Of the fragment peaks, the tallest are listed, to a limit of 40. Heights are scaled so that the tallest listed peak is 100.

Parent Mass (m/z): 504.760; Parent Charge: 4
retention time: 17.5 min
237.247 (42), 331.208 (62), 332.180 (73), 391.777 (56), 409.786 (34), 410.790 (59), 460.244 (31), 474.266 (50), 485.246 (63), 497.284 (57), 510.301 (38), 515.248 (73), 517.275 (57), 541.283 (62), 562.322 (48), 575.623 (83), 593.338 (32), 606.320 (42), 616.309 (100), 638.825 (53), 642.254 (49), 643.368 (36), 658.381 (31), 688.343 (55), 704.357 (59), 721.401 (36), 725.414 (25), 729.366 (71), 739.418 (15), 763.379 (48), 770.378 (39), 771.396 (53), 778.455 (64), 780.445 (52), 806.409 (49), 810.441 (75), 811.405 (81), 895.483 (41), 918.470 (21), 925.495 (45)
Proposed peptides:
  VASHPGVDKTAFTGSTEVGR (0.90)
Modified residues: none | Chemical formula: C86H138N26O30 | Matched intensity: 18% | Cleavages seen: 5 of 19 | From protein: Aldehyde dehydrogenase domain-containing protein (CHLRE_12g500150v5, A0A2K3D399) | Position in protein: 267-286 | Neutral mass: 2015.011 Da | Stretches of unproven order: V1-H4, P5-D8, K9-F12, T13-T16, V18-R20
Explained peaks:
237.247 (42) none, 331.208 (62) y3, 332.180 (73) none, 391.777 (56) none, 409.786 (34) none, 410.790 (59) none, 460.244 (31) y4, 474.266 (50) none, 485.246 (63) none, 497.284 (57) none, 510.301 (38) none, 515.248 (73) none, 517.275 (57) none, 541.283 (62) y16 3+, 562.322 (48) none, 575.623 (83) none, 593.338 (32) none, 606.320 (42) none, 616.309 (100) none, 638.825 (53) none, 642.254 (49) none, 643.368 (36) none, 658.381 (31) none, 688.343 (55) none, 704.357 (59) none, 721.401 (36) none, 725.414 (25) none, 729.366 (71) none, 739.418 (15) none, 763.379 (48) b8, 770.378 (39) b16-NH3 2+, 771.396 (53) none, 778.455 (64) none, 780.445 (52) none, 806.409 (49) y8, 810.441 (75) none, 811.405 (81) y16 2+, 895.483 (41) none, 918.470 (21) none, 925.495 (45) none

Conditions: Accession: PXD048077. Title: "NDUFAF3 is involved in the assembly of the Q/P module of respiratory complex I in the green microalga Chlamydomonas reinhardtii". Organism(s): Chlamydomonas reinhardtii. Recorded for this sample: material: purified mitochondria; extract: immunoprecipitation eluate. Enzyme used for proteolysis: trypsin. The mass spectrometer was Q Exactive.